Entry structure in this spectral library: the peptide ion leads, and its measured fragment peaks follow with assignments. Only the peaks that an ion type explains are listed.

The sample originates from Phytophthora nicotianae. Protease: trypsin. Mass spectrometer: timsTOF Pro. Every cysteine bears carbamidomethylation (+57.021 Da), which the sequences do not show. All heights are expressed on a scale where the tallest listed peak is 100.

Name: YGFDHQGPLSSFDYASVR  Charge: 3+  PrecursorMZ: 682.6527
361.219 3 y3
432.261 6 y4
451.691 3 b8++
499.728 1 b9-NH3++
551.751 4 b10++
595.322 17 y5
620.239 1 b5
621.311 2 y11++
710.349 39 y6
787.323 1 b7-H2O
805.327 7 b7
857.419 24 y7
941.943 5 y17++
944.451 18 y8
1015.467 18 b9
1031.480 15 y9
1084.504 6 b10-H2O
1102.508 3 b10
1144.563 5 y10
1171.499 13 b11-H2O
1189.537 2 b11
1318.602 5 b12-H2O
1426.707 1 y13
1451.625 15 b13
1678.772 4 y15
2045.936 100 prec
Match confidence: 99%

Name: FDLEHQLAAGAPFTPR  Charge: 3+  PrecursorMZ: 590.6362
373.223 2 y3
385.674 2 b6++
442.220 2 b7++
444.249 2 y9++
503.258 2 y4-NH3
508.257 3 internal-LEHQ
513.258 5 b9++
520.297 12 y4
577.292 5 b11++
617.344 100 y5
642.289 3 b5
688.376 5 y6
745.401 24 y7
770.353 10 b6
811.921 6 y15++
816.443 26 y8
883.443 16 b7
887.477 8 y9
954.472 12 b8
1082.530 21 b10
1128.634 3 y11
1153.579 12 b11
1507.801 5 y14
Match confidence: 99%